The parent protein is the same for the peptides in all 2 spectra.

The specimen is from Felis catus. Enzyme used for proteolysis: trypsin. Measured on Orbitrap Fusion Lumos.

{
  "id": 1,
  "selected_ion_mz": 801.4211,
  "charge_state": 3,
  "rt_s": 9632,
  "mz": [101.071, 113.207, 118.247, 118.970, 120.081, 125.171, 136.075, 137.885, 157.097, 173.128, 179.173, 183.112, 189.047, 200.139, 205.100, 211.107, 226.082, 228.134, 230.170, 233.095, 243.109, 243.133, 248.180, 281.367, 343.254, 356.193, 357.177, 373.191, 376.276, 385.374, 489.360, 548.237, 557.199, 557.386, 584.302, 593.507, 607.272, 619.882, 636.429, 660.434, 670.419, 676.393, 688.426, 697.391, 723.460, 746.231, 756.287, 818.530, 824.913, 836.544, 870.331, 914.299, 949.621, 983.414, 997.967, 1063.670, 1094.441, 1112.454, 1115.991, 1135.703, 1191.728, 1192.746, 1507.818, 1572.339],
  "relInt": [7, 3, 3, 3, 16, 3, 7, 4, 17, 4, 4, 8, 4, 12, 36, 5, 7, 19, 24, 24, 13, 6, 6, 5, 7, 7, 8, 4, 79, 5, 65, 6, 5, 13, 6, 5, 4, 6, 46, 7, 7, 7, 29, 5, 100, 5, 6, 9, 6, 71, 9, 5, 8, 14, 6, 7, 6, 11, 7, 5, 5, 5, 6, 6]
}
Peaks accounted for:
mz,ion
376.276,y1
489.360,y2
636.429,y3
723.460,y4
836.544,y5
949.621,y6
1063.670,y7
1191.728,y8
233.095,b2
756.287,b7
870.331,b8
983.414,b9
1112.454,b10
818.530,y5-H2O
1094.441,b10-H2O
205.100,a2
200.139,internal-NL-CO
228.134,internal-NL
243.109,internal-QN
243.133,internal-LE
356.193,internal-QNI
357.177,internal-NLE
101.071,immonium Q
120.081,immonium F
136.075,immonium Y
230.170,intact tag
Best candidate: TMADSSYNLEVQNILSFLK[+229.1629] 0.99

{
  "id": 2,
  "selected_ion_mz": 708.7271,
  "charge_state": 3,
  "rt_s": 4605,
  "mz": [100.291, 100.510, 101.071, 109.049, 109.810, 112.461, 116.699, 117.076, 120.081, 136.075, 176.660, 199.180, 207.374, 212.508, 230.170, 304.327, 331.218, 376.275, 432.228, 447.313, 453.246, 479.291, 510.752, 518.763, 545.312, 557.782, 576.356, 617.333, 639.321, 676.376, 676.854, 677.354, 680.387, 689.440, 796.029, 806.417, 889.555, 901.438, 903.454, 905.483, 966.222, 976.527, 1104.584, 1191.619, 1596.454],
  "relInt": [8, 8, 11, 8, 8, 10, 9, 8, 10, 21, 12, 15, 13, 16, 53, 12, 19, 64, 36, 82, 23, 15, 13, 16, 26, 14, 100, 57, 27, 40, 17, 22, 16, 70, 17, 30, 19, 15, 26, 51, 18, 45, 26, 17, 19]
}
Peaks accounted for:
mz,ion
376.275,y1
447.313,y2
576.356,y3
689.440,y4
889.555,y6
806.417,b7
905.483,b8
453.246,b8 2+
976.527,b9
1104.584,b10
199.180,a2
101.071,immonium Q
230.170,intact tag
Best candidate: ILEAHQNVAQMSLIEAK[+229.1629] 0.99

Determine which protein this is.
PH domain-containing protein (FERMT2, A0ABI7WSG6).

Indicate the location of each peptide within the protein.
TMADSSYNLEVQNILSFLK (490-508), ILEAHQNVAQMSLIEAK (565-581).

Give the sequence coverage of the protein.
36 of 706 residues; coverage 5%.